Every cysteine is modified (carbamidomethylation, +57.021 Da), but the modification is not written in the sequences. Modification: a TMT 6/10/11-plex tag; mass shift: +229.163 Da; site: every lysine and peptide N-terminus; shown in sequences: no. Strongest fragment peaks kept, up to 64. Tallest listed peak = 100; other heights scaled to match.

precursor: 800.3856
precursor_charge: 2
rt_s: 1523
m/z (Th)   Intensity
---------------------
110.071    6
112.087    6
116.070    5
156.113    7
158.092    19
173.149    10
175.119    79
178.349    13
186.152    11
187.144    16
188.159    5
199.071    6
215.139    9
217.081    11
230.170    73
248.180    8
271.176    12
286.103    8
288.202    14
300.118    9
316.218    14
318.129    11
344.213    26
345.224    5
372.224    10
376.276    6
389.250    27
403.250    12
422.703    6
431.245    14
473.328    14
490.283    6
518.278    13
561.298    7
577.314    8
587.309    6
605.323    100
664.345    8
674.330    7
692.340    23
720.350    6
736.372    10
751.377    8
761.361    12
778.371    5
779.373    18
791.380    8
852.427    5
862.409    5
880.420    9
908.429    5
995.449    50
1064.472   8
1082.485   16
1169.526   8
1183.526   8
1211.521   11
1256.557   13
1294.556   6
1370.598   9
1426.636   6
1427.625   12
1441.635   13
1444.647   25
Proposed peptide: NSSSSSTDSETLR
Confidence in the match: 99%
PTMs: only the fixed ones; Chemical formula: C59[13C]4H107N18[15N]O29; Monoisotopic mass: 1598.7587 Da; Precursor error: -1.3 ppm; Intensity explained: 78%; Cleavages seen: 11 of 12; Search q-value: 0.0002; Stretches of unproven order: none
Marked peaks: 112.09 R-NH3 immonium, 158.09 y1-NH3, 175.12 y1, 187.14 int. TL-CO, 199.07 int. TD-H2O, 215.14 int. TL, 217.08 int. TD, 230.17 intact tag, 271.18 y2-NH3, 288.20 y2, 300.12 int. SET-H2O, 316.22 a1, 318.13 int. SET, 344.21 b1, 372.22 y3-NH3, 389.25 y3, 403.25 a2, 431.25 b2, 490.28 a3, 518.28 b3, 605.32 y5, 664.35 a5, 674.33 b5-H2O, 692.34 b5, 720.35 y6, 751.38 a6, 761.36 b6-H2O, 779.37 b6, 791.38 precursor-H2O(2+), 852.43 a7, 862.41 b7-H2O, 880.42 b7, 908.43 y8, 995.45 b8, 1064.47 b9-H2O, 1082.49 b9, 1169.53 y11, 1183.53 a10, 1211.52 b10, 1256.56 y12, 1294.56 b11-H2O

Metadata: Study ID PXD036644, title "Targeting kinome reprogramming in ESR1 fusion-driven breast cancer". The study's record names Homo sapiens and Mus musculus. The sample: material: patient-derived xenograft tumor; clinical group: ER-positive breast cancer; fraction: 04. Digested with trypsin. Which instrument and fragmentation? LTQ Orbitrap and HCD.